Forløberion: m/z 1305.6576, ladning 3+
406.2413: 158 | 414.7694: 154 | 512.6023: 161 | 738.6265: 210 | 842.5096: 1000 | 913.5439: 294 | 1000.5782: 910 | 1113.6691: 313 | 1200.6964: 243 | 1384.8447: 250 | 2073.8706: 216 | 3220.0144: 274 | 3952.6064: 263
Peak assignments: 842.5096 y8, 913.5439 y9 +A, 1000.5782 y10 +S, 1113.6691 y11 +L, 1200.6964 y12 +S
Interpretation: ALPNFYAFRPSDAFENTAC[Carbamidomethyl]MQVALSLSAPSGLILSR
Estimated probability: 60%
Precursor neutral mass: 3913.951 Da

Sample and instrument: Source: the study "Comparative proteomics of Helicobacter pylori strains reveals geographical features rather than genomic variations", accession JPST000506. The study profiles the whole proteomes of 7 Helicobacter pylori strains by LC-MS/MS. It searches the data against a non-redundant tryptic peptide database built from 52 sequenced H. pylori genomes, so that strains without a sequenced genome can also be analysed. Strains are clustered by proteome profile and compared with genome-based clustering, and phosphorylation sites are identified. Conditions of this sample: organism: Helicobacter pylori. The protease used was trypsin.